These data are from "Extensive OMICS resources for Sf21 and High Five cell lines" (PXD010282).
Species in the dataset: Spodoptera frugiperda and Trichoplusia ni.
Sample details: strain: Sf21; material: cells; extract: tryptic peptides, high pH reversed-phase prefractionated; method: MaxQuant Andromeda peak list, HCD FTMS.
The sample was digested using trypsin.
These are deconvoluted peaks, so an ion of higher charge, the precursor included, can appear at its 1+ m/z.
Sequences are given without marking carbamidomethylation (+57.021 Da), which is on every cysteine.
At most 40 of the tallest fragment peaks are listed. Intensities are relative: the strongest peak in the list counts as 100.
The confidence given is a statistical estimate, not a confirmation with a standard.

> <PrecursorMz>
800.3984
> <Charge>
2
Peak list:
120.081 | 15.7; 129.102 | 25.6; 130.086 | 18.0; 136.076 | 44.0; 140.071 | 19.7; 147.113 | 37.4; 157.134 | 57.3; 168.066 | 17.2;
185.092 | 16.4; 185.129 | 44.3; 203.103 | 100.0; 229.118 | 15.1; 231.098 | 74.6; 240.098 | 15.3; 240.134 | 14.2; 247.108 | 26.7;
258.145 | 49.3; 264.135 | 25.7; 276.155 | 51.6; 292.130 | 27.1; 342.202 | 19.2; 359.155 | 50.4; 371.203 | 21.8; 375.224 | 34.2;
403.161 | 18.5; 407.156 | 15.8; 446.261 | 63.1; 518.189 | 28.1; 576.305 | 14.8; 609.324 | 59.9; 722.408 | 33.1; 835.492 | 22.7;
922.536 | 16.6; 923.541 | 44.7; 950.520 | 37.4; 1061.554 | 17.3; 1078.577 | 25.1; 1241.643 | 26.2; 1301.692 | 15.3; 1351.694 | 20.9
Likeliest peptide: TEQYQDLLYAVEK [0.99]
Calculated mass: 1598.7828 Da
Share of listed intensity explained: 70%
Bond coverage: 11 of 12
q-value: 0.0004
Protein: TBC1 domain family member 7 (LOC118270703, A0A2H1WJB3)
Marked peaks:
mz,ion
129.102,y1-H2O
130.086,y1-NH3
136.076,immonium Y
147.113,y1
203.103,a2
229.118,int. DL
231.098,b2
258.145,y2-H2O
264.135,int. QY-CO
276.155,y2
292.130,int. QY
342.202,int. DLL
359.155,b3
375.224,y3
407.156,int. YQD
446.261,y4
609.324,y5
722.408,y6
835.492,y7
950.520,y8
1061.554,y9-NH3
1078.577,y9
1241.643,y10
1351.694,y11-H2O